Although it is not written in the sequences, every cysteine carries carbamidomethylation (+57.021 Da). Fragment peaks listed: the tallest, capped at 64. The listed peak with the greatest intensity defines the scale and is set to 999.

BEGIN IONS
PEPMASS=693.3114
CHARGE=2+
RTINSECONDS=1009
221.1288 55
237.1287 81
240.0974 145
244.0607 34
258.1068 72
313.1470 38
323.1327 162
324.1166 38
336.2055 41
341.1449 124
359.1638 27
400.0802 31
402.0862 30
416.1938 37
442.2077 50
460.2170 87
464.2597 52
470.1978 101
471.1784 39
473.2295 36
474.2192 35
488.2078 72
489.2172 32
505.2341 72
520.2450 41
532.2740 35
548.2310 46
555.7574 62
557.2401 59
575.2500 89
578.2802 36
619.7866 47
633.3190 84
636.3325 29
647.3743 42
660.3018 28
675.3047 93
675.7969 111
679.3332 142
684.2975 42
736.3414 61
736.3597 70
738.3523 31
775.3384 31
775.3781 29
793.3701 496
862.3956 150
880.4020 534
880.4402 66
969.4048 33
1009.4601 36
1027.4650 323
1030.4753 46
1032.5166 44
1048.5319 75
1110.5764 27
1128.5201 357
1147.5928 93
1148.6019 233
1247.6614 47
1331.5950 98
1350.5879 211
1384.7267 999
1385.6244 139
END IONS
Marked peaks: {"y5": 578.2802, "y6 +T": 679.3332, "y7 +G": 736.3414, "y8 +G": 793.3701, "y9 +S": 880.4020, "y10 +F": 1027.4650, "y11 +T": 1128.5201, "b2 +EQ": 258.1068, "y4-H2O": 473.2295, "y4-NH3": 474.2192, "y9-H2O": 862.3956, "y10-H2O": 1009.4601, "y10-H2O++": 505.2341, "y11-H2O++": 555.7574, "y12-H2O++": 619.7866, "b2-H2O": 240.0974, "b3-H2O": 341.1449, "b4-H2O": 488.2078, "b5-H2O": 575.2500, "precursor-H2O++": 684.2975, "precursor": 1385.6244}
Plausible peptides:
1) EQTFSGGTSQDTK, 0.99
Monoisotopic mass: 1384.6107 Da
Mass error: -1.7 ppm
Share of listed intensity explained: 46%
Bonds covered: 7 of 12
Protein match: Thyroid hormone receptor-associated protein 3 (THRAP3, Q9Y2W1)
Location: 203-215
Order not fixed by the main ion series: E1-Q2, S9-K13

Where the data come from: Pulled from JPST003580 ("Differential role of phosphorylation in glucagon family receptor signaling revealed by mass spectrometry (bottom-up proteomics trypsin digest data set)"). Sample from Homo sapiens. Experimental condition: strain: FreeStyle 293-F; material: cells; treatment: GIP (1-42); dose: 1 µM; time: 10 min. The protease used was trypsin.